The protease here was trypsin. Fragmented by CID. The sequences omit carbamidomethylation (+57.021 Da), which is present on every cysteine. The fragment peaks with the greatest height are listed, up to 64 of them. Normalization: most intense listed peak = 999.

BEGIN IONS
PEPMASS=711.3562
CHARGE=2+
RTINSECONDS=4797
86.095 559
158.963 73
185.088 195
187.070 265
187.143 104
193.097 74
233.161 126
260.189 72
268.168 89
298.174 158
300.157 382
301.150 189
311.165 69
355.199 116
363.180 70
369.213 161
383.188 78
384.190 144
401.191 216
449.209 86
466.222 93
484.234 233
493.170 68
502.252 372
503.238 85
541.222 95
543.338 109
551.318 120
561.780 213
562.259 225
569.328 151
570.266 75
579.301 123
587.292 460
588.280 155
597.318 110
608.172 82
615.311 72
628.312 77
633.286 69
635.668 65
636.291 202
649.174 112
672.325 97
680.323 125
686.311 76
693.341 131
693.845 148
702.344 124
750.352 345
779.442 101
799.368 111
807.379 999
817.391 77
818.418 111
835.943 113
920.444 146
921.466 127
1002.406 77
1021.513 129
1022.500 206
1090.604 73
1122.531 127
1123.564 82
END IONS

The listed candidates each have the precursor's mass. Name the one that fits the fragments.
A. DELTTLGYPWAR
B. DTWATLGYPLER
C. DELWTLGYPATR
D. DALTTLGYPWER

The answer is DALTTLGYPWER, option D. Ion types: b and y; matched: 0 for A, 0 for B, 0 for C and 9 for D.

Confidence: 99%
Peak assignments:
m/z 86.095: imm. L/I
m/z 187.070: b2
m/z 300.157: b3
m/z 383.188: b4-H2O
m/z 484.234: b5-H2O
m/z 502.252: b5
m/z 561.780: y9^2
m/z 570.266: y4-NH3
m/z 587.292: y4
m/z 597.318: b6-H2O
m/z 702.344: precursor-H2O^2
m/z 750.352: y5
m/z 807.379: y6
m/z 920.444: y7
m/z 1021.513: y8